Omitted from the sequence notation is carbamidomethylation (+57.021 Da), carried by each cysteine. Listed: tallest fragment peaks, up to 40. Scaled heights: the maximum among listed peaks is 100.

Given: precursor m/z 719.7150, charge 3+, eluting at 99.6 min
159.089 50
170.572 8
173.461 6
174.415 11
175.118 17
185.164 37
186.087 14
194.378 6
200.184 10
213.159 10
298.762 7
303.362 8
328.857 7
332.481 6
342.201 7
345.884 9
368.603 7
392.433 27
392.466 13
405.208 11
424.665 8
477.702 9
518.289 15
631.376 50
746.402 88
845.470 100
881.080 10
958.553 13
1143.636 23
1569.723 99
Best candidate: IVEMNQLWGQLVDLITER
Est. probability: 99%
Runners-up: none in contention
Calculated mass: 2156.1300 Da
Precursor mass error: -3.2 ppm
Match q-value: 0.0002
Organism: Schistosoma mansoni
Order not fixed by the main ion series: I1-V2, M4-W8, G9-Q10, T16-E17
What each peak is: 845.470 y7; 746.402 y6; 631.376 y5; 159.089 Imm-W; 185.164 a2; 1143.636 y10; 175.118 y1; 518.289 y4; 186.087 internal-GQ; 958.553 y8; 405.208 y3; 213.159 b2; 342.201 b3

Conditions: Sample source (organism): Schistosoma mansoni. Experimental condition: material: esophageal fragment of adult worm; time: adult, 45 days after mouse infection. The proteins had been digested by trypsin. The instrument in this experiment was Q Exactive HF.